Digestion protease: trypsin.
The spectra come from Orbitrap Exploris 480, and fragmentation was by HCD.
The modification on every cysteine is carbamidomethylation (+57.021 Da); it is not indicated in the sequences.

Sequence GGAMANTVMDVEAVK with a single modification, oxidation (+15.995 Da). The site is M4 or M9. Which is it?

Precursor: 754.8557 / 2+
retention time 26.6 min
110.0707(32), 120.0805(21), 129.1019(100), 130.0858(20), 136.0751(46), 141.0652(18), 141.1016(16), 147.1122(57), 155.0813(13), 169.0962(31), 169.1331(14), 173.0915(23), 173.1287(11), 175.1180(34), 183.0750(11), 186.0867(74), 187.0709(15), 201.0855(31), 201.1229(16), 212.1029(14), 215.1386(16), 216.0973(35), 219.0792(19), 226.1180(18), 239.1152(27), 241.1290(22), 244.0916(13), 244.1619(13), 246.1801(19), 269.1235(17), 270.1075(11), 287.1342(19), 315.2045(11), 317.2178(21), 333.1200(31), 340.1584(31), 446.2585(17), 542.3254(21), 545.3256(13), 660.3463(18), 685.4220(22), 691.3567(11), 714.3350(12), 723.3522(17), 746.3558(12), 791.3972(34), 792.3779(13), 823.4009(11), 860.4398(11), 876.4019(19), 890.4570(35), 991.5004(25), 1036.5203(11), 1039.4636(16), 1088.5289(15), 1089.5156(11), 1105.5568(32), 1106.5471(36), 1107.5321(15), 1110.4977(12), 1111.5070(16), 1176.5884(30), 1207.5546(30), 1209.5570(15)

site: M4 | peptide: GGAM(ox)ANTVMDVEAVK. Placement on M4 fits y7 at 791.3972, y8 at 890.4570 and y10 at 1105.5568; placement on M9 does not.

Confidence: 99%
Peak assignments: y1-H2O at 129.1019 | y1-NH3 at 130.0858 | y1 at 147.1122 | b3 at 186.0867 | y2 at 246.1801 | b4-CH4SO at 269.1235 | int. ANT at 287.1342 | y3 at 317.2178 | b4 at 333.1200 | b5-CH4SO at 340.1584 | y4 at 446.2585 | y5 at 545.3256 | y6 at 660.3463 | p-NH3++ at 746.3558 | y7 at 791.3972 | y8 at 890.4570 | y9 at 991.5004 | y10-NH3 at 1088.5289 | y10 at 1105.5568 | y11 at 1176.5884